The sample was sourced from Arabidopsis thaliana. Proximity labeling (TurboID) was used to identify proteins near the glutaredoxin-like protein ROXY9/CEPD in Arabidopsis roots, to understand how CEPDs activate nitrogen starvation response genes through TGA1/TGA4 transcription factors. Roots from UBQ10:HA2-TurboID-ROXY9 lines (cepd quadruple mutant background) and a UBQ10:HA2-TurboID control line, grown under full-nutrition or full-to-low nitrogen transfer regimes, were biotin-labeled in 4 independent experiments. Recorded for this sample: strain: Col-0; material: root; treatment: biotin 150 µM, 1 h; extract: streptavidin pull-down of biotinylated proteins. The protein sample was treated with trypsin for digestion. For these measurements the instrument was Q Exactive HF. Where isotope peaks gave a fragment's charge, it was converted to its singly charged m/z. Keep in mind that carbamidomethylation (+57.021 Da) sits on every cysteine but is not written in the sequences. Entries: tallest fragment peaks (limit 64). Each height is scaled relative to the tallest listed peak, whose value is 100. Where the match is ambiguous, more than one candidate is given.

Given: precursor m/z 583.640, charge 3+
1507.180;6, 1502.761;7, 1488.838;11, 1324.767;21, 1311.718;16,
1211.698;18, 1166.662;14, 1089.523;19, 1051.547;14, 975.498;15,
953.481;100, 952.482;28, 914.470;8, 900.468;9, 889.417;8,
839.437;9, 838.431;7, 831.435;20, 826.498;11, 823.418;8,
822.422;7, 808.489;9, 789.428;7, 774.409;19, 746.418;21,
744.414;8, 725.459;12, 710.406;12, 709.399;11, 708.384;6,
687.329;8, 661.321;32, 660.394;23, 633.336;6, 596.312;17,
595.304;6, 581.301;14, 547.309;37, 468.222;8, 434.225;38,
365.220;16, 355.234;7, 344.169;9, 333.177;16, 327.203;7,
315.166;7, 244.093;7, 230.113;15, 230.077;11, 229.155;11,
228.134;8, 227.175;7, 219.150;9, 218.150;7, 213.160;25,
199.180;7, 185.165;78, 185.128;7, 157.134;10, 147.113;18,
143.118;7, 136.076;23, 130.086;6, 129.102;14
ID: FVREELGT(fo)ELLTGEK
Posterior probability: 85%
Explained intensity: 33%; Bonds covered: 10 of 14
Peaks accounted for: 129.102 y1-18, 130.086 y1-17, 147.113 y1, 219.150 a2, 315.166 y3-18, 333.177 y3, 434.225 y4, 547.309 y5, 633.336 a5, 660.394 y6, 661.321 b5, 746.418 a6, 774.409 b6, 789.428 y7, 831.435 b7, 900.468 y8-18, 975.498 y9, 1089.523 b9, 1502.761 y13